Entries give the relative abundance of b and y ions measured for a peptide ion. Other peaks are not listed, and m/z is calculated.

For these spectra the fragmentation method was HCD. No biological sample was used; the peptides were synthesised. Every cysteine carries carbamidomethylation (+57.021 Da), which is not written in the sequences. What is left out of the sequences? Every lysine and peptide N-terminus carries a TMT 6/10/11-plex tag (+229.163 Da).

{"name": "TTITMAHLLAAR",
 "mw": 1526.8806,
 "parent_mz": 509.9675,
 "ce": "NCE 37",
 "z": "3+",
 "peaks": {"175.119": [26, "y1"],"246.156": [4, "y2"],"317.193": [18, "y3"],"331.218": [6, "b1"],"340.714": [33, "y6^2+"],"376.232": [5, "y7^2+"],"430.277": [84, "y4"],"432.266": [27, "b2"],"441.753": [2, "y8^2+"],"492.276": [2, "y9^2+"],"493.271": [18, "b7^2+"],"543.361": [100, "y5"],"545.350": [38, "b3"],"549.813": [7, "b8^2+"],"599.342": [1, "y11^2+"],"606.355": [2, "b9^2+"],"641.873": [2, "b10^2+"],"646.397": [73, "b4"],"680.420": [42, "y6"],"751.457": [24, "y7"],"777.438": [54, "b5"],"848.475": [75, "b6"],"882.498": [11, "y8"],"983.545": [8, "y9"],"985.534": [2, "b7"]}}

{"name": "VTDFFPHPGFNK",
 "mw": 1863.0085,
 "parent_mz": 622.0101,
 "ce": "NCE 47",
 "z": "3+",
 "peaks": {"329.239": [13, "b1"],"376.276": [12, "y1"],"396.234": [1, "y5^2+"],"430.286": [5, "b2"],"490.319": [12, "y2"],"545.313": [100, "b3"],"637.387": [5, "y3"],"692.382": [43, "b4"],"694.409": [15, "y4"],"791.461": [14, "y5"],"839.450": [12, "b5"]}}

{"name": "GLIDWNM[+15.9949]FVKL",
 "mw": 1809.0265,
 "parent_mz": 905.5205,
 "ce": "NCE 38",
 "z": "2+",
 "peaks": {"287.192": [21, "b1"],"400.276": [54, "b2"],"489.360": [39, "y2"],"513.360": [35, "b3"],"588.428": [16, "y3"],"628.387": [100, "b4"],"735.497": [17, "y4"],"814.466": [16, "b5"],"839.973": [6, "b10^2+"],"882.532": [2, "y5"],"928.509": [25, "b6"],"996.575": [2, "y6"],"1075.544": [3, "b7"],"1182.654": [5, "y7"],"1222.613": [3, "b8"],"1297.681": [3, "y8"]}}

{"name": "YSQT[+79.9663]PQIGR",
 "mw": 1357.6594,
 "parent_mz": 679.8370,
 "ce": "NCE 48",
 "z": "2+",
 "peaks": {"175.119": [100, "y1"],"232.140": [39, "y2"],"345.224": [18, "y3"],"393.234": [58, "b1"],"480.266": [52, "b2"],"570.336": [85, "y5"],"608.324": [51, "b3"]}}